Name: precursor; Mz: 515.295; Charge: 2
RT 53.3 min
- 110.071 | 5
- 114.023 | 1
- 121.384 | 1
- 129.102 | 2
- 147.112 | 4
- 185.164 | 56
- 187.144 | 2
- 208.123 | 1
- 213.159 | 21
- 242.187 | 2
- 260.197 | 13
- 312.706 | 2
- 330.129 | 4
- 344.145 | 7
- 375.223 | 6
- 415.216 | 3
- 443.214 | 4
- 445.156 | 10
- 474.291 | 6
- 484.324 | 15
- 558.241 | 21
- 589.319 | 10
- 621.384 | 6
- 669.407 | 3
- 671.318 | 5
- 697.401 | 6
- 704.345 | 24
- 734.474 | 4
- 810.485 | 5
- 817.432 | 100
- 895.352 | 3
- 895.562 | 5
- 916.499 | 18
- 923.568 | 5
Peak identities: 147.112 is y1; 260.197 is y2; 375.223 is y3; 474.291 is y4; 589.319 is y5; 704.345 is y6; 817.432 is y7; 916.499 is y8; 213.159 is b2; 129.102 is y1-H2O; 242.187 is y2-H2O; 185.164 is a2; 330.129 is int DDV; 344.145 is int LDD; 443.214 is int VLDD; 445.156 is int DDVD
Candidate peptides:
1) IVLDDVDIK	0.99
Monoisotopic mass: 1028.5754 Da | Share of listed intensity explained: 76% | Bonds covered: 8 of 8 | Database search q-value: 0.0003

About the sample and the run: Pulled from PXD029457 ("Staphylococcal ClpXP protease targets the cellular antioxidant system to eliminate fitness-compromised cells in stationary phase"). This one is from Staphylococcus aureus. Protease for the digest: trypsin. The mass spectrometer was Orbitrap Fusion Lumos.